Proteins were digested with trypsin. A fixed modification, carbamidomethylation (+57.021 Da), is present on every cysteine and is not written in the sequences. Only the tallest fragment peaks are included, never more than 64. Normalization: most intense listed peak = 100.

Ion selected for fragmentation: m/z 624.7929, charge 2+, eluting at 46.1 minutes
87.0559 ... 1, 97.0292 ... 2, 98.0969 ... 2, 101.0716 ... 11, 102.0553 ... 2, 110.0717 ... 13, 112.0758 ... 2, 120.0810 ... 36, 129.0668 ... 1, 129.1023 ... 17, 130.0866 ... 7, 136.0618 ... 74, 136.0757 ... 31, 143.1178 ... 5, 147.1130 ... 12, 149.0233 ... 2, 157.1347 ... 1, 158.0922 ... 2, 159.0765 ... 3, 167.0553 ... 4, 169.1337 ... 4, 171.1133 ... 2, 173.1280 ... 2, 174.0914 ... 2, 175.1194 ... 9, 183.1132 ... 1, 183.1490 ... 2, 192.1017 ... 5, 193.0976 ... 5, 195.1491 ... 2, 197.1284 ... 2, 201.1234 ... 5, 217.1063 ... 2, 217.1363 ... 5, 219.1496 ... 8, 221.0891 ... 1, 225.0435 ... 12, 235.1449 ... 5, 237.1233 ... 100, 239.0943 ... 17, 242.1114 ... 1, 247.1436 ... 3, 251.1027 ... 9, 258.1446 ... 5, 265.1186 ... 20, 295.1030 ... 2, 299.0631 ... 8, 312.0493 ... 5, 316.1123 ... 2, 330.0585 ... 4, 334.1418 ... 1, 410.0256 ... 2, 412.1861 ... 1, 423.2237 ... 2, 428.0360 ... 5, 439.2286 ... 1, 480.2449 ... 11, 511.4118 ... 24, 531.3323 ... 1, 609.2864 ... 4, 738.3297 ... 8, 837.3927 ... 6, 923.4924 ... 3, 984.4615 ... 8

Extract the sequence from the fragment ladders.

The neutral mass calculated from the precursor m/z 624.7929 and charge 2+ is 1247.571 Da.

y ions in order from the C-terminus, measured from water plus a proton (19.018):
y1 147.1130: +128.0952 = K
y3 423.2237: +276.1107 = possibly E + F (order not shown)
y4 480.2449: +57.0212 = G
y5 609.2864: +129.0415 = E
y6 738.3297: +129.0433 = E
y7 837.3927: +99.0630 = V
y8 984.4615: +147.0688 = F
Step from the final y ion to the whole peptide (MH+): 264.12 = possibly T + Y (order not shown)

Starting from a proton (1.007), the b series reads from the N-terminus:
b2 265.1186: +264.1113 = possibly T + Y (order not shown)
b3 412.1861: +147.0675 = F

Putting the steps together: <264.1113>FVEEG<276.1107>K. This is not a full sequence.

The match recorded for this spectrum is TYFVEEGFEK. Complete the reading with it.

The gap of 264.1113 is TY, calculated 264.111.
The gap of 276.1107 is FE, calculated 276.111.
Total: 1247.571 Da calculated, 1247.571 Da from the precursor.

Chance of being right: 99%
Labelled peaks:
102.0553  immonium E
120.0810  immonium F
129.1023  y1-H2O
130.0866  y1-NH3
136.0757  immonium Y
147.1130  y1
219.1496  internal FV-CO
237.1233  a2
247.1436  internal FV
258.1446  y2-H2O
265.1186  b2
316.1123  internal EEG
334.1418  internal EGF
412.1861  b3
423.2237  y3
480.2449  y4
609.2864  y5
738.3297  y6
837.3927  y7
984.4615  y8